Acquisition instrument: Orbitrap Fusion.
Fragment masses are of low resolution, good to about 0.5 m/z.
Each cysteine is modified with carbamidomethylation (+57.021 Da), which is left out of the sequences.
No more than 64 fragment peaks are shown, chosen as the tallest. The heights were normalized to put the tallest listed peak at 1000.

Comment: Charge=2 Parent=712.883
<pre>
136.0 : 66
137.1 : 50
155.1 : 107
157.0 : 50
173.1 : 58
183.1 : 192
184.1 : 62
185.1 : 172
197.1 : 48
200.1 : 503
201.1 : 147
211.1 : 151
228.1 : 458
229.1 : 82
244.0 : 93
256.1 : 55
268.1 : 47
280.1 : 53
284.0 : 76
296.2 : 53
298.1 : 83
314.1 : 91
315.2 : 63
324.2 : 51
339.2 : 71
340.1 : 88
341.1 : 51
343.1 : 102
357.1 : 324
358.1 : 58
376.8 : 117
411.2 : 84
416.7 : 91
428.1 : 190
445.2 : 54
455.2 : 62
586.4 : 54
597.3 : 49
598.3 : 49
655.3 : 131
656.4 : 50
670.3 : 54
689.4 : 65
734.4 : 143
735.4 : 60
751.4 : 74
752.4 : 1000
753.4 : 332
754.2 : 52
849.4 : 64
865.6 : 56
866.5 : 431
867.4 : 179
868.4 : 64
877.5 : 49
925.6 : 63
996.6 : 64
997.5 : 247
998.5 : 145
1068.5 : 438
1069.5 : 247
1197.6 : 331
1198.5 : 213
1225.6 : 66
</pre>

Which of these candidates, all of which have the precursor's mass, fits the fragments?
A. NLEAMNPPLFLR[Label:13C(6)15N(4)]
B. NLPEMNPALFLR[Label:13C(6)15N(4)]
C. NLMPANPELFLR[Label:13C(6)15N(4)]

Answer: A
Matches among the b and y ions: 13 for A, 6 for B and 6 for C.

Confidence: 99%
Annotated peaks:
* 752.4 = y6
* 200.1 = a2
* 228.1 = b2
* 1068.5 = y9
* 866.5 = y7
* 753.4 = y6 isotope
* 1197.6 = y10
* 357.1 = b3
* 1069.5 = y9 isotope
* 997.5 = y8
* 1198.5 = y10 isotope
* 428.1 = b4
* 185.1 = y1
* 211.1 = b2-NH3
* 998.5 = y8 isotope
* 734.4 = y6-H2O
* 655.3 = y5
* 376.8 = y6(2+)
* 340.1 = b3-NH3
* 411.2 = b4-NH3
* 298.1 = y2
* 339.2 = b3-H2O
* 358.1 = b3 isotope
* 445.2 = y3
* 280.1 = y2-H2O
* 656.4 = y5 isotope